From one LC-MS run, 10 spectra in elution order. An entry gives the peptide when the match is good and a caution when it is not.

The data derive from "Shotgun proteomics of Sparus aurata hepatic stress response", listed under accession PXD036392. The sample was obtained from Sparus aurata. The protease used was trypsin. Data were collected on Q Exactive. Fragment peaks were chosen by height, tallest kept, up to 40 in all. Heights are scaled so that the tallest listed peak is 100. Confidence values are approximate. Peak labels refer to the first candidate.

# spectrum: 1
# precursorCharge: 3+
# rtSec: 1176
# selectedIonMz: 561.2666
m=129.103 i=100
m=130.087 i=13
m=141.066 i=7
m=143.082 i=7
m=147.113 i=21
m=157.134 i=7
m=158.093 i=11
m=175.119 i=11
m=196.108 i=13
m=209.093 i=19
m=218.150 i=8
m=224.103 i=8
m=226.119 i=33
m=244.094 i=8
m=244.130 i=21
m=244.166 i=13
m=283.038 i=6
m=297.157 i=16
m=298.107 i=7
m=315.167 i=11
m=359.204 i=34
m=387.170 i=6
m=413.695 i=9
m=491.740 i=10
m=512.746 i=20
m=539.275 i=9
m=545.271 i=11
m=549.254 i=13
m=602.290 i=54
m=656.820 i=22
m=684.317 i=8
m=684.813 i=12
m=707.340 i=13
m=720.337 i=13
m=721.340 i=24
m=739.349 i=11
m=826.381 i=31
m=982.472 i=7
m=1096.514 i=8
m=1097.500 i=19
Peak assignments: 158.09 y1-NH3; 175.12 y1; 226.12 b2-H2O; 244.09 internal GAD; 244.13 b2; 297.16 b3-H2O; 315.17 b3; 359.20 y3; 413.70 y8 2+; 491.74 y10 2+; 545.27 y5; 549.25 y11 2+; 602.29 y6; 684.32 y14 2+; 684.81 y14 2+ isotope; 721.34 y7-H2O; 739.35 y7; 826.38 y8; 982.47 y10; 1097.50 y11
ID: DKANGVN(deam)GVSHGADSPR
ID confidence: probable
Lower-ranked matches: DKAN(deam)GVNGVSHGADSPR (unlikely)
The fragments leave the site open.

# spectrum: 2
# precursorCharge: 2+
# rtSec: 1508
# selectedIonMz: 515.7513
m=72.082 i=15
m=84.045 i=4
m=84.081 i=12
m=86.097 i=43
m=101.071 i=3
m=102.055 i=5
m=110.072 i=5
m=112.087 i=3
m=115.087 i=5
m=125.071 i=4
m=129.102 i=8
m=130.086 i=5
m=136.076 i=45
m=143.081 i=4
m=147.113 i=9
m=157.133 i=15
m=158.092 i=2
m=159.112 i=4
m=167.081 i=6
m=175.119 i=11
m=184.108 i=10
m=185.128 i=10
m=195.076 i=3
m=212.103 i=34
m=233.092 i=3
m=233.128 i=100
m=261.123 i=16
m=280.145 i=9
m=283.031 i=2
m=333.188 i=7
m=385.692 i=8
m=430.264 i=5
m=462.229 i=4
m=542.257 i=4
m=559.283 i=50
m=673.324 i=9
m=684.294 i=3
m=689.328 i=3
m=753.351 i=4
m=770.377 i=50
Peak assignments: 84.05 immonium E-H2O; 102.06 immonium E; 112.09 immonium R-NH3; 136.08 immonium Y; 158.09 y1-NH3; 175.12 y1; 184.11 internal PN-CO; 212.10 internal PN; 233.13 a2; 261.12 b2; 280.15 y5 2+; 333.19 y3; 385.69 y7 2+; 462.23 y4; 542.26 y5-NH3; 559.28 y5; 673.32 y6; 753.35 y7-NH3; 770.38 y7
ID: PYPNPESAR
ID confidence: confident

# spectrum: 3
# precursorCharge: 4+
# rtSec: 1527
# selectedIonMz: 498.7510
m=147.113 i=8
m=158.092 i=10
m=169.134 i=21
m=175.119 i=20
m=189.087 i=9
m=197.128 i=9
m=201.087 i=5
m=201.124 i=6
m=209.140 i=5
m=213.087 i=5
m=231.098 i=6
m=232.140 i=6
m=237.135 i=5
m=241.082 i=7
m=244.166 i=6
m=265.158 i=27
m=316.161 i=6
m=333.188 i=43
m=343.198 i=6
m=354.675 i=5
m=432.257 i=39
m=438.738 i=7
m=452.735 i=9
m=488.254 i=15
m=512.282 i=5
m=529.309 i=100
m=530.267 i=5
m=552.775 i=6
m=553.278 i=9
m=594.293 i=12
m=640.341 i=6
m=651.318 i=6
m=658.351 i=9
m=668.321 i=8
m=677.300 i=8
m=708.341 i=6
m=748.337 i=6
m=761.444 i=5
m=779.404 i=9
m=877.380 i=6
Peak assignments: 158.09 y1-NH3; 169.13 internal PV-CO; 175.12 y1; 197.13 internal PV; 201.09 internal AE; 201.12 internal VT; 213.09 internal ET-H2O; 231.10 internal ET; 232.14 y2; 265.16 y5 2+; 316.16 y3-NH3; 333.19 y3; 343.20 b3; 354.68 b7 2+; 432.26 y4; 452.74 b9 2+; 488.25 b10 2+; 512.28 y5-NH3; 529.31 y5; 552.78 b11 2+; 553.28 b11 2+ isotope; 594.29 y11 2+; 640.34 y6-H2O; 651.32 b6; 658.35 y6; 708.34 b7
ID: KVN(deam)GNHGPVAETEEPVTGR
ID confidence: probable

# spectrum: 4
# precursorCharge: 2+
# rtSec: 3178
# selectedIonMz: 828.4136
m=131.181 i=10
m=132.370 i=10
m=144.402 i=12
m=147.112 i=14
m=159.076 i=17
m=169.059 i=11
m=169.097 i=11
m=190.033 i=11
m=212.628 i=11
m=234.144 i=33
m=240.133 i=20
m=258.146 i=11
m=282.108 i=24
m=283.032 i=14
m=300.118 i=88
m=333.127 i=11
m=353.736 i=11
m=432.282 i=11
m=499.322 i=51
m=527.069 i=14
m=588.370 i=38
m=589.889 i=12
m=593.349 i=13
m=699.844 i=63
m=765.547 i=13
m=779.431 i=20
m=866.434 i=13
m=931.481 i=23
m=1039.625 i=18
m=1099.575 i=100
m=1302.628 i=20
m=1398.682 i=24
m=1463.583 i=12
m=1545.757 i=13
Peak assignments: 147.11 y1; 159.08 b2; 169.10 internal PA; 234.14 y2; 240.13 b3-H2O; 258.15 b3; 282.11 internal PSD-H2O; 300.12 internal PSD; 588.37 y6; 699.84 y14 2+; 931.48 y9; 1099.58 y11; 1398.68 y14
ID: TGVPSDPANNN(deam)GALISK
ID confidence: likely

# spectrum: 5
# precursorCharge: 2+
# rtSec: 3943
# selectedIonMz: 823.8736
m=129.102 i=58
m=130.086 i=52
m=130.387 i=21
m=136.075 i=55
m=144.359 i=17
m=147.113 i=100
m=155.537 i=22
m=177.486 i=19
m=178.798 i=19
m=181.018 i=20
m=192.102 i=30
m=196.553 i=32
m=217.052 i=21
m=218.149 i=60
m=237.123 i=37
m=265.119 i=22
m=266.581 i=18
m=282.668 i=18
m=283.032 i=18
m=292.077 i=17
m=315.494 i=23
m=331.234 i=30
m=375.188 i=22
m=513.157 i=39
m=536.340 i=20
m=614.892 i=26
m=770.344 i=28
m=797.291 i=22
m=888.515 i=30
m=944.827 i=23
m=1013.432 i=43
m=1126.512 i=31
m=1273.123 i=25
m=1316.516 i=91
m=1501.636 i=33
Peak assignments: 129.10 y1-H2O; 130.09 y1-NH3; 136.08 immonium Y; 147.11 y1; 218.15 y2; 237.12 a2; 265.12 b2; 331.23 y3; 770.34 y7; 1013.43 y9; 1126.51 y10; 1316.52 b12
ID: YTGAQINEAAC(cam)DLAK and a sodium ion in place of a proton (+21.982 Da), position not fixed by the fragments
ID confidence: probable

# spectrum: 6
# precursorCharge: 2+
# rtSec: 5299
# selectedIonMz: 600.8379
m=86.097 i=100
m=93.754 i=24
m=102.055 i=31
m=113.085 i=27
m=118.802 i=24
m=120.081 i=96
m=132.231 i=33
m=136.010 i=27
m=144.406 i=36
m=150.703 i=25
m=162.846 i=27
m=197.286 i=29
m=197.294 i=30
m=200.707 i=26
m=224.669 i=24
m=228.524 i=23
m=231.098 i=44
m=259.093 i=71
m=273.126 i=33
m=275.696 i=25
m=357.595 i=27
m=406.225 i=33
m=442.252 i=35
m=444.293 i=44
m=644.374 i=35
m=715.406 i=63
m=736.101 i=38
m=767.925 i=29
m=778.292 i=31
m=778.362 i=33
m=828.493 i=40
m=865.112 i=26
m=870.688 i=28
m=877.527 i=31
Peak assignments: 86.10 immonium L/I; 102.06 a1; 231.10 a2; 259.09 b2; 444.29 y4; 644.37 y6; 715.41 y7; 828.49 y8
ID: EELLAAEGVLR picked at isotope +1
ID confidence: confident

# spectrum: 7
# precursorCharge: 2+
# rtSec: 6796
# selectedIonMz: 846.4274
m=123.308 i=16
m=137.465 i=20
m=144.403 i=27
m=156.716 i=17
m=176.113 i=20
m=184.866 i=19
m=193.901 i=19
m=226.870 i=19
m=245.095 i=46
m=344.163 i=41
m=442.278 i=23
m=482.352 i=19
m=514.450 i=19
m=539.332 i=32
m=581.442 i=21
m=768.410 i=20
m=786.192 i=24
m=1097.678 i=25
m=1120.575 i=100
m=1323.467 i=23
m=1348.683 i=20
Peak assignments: 245.10 b2; 344.16 b3; 442.28 y4; 539.33 y5; 1120.58 y10; 1348.68 y12
ID: PM(ox)VVEPFSSYPPLGR
ID confidence: likely
Lower-ranked matches: P(ox)MVVEPFSSYPPLGR (unlikely)
The fragments leave the site open.

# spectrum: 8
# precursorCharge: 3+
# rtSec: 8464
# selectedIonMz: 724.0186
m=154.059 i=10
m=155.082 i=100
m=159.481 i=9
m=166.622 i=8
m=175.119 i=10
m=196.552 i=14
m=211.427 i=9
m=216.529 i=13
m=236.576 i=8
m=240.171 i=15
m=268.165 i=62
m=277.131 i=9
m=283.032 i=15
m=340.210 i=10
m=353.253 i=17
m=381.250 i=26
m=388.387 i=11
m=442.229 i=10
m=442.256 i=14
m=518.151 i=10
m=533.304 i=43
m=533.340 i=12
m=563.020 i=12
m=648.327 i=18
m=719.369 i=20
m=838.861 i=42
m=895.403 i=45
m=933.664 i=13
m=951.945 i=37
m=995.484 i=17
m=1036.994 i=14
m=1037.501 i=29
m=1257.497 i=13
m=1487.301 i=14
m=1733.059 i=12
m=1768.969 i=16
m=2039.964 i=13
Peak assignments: 155.08 b2; 175.12 y1; 240.17 a3; 268.17 b3; 353.25 a4; 381.25 b4; 533.30 y5; 533.34 b6-H2O; 648.33 y6; 719.37 y7; 838.86 y15 2+; 895.40 y16 2+; 951.95 y17 2+; 995.48 y9; 1036.99 y19 2+; 1037.50 y19 2+ isotope
ID: PGILLGDEFPNFEADTTVGR with a sodium ion in place of a proton (+21.982 Da) (unlocalised)
ID confidence: probable

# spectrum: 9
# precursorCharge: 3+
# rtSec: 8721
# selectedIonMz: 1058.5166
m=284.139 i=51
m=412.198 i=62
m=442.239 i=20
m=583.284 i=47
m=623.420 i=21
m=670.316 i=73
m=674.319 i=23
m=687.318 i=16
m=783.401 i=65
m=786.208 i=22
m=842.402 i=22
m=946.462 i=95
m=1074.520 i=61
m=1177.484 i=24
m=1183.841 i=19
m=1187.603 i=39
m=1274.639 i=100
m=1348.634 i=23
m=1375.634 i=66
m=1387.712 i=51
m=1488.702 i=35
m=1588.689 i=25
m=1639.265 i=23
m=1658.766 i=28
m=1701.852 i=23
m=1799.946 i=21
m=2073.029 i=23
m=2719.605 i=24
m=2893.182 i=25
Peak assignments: 284.14 internal WP; 412.20 internal PWQ; 583.28 y5; 670.32 y6; 783.40 y7; 842.40 b8; 946.46 y8; 1074.52 y9; 1187.60 y10; 1274.64 y11; 1375.63 b12; 1387.71 y12; 1658.77 b14; 1701.85 y14
ID: VVN(deam)GEDARPYSWPWQISLQYLSGSTYR
ID confidence: likely

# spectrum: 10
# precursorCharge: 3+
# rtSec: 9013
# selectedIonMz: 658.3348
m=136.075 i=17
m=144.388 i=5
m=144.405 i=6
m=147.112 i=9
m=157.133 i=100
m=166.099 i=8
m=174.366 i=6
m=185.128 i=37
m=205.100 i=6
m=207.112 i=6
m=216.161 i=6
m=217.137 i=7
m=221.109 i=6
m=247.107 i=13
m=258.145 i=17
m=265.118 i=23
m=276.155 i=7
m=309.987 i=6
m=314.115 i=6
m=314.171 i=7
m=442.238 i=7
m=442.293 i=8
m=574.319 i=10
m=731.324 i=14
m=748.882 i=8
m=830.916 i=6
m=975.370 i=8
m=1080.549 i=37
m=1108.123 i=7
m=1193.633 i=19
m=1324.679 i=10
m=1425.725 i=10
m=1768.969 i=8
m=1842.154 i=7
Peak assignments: 136.08 immonium Y; 147.11 y1; 157.13 a2; 185.13 b2; 247.11 internal IE(na)-H2O; 258.15 y2-H2O; 265.12 internal IE(na); 276.16 y2; 314.17 b3; 748.88 y13 2+; 1080.55 y9; 1193.63 y10; 1324.68 y11; 1425.73 y12
ID: AIEYATMIEDLQALLEK, carrying a sodium ion in place of a proton (+21.982 Da) at an undetermined site
ID confidence: probable